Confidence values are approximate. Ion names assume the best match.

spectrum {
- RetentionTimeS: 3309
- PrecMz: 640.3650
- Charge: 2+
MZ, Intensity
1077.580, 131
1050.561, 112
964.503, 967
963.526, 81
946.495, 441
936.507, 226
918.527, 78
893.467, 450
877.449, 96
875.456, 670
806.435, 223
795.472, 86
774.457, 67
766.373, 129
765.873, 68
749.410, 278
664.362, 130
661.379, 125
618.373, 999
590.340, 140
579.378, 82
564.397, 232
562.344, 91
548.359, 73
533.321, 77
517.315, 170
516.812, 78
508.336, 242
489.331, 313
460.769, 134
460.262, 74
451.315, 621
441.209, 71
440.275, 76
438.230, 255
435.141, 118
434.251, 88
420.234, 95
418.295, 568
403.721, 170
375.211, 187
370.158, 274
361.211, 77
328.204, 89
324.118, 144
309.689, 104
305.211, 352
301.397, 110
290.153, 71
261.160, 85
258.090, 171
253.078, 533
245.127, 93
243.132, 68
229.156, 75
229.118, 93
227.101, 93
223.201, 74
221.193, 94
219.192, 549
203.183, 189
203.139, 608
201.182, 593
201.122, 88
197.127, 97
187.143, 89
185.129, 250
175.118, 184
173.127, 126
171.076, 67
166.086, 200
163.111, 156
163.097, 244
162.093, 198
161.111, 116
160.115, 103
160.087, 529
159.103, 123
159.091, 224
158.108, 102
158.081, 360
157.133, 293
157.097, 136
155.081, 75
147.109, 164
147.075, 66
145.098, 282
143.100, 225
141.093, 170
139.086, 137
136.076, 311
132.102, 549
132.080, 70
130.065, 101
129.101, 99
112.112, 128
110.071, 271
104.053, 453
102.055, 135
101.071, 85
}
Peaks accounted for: 102.055 imm E; 104.053 imm M; 132.102 y1; 185.129 y2-H2O; 203.139 y2; 305.211 intact tag; 418.295 b1; 489.331 b2; 618.373 b3; 749.410 b4; 806.435 b5; 875.456 b6-H2O; 893.467 b6; 936.507 a7; 946.495 b7-H2O; 964.503 b7; 1077.580 b8
Rank 1: (itraq8)-LAEMGSAIAL
Probability correct: 99%
Calculated monoisotopic mass: 1278.7160 Da
Precursor error: -0.5 ppm
Intensity explained: 36%
Backbone bonds with an ion: 9 of 9
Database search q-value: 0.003
Peptide ends: one end was not made by the enzyme

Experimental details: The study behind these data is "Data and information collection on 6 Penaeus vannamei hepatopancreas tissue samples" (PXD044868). The analysed material came from Penaeus vannamei. Sample conditions: material: hepatopancreas; treatment: white spot syndrome virus infection; time: 12 h post infection. Proteins were cut into peptides with trypsin. Data were collected on Q Exactive HF.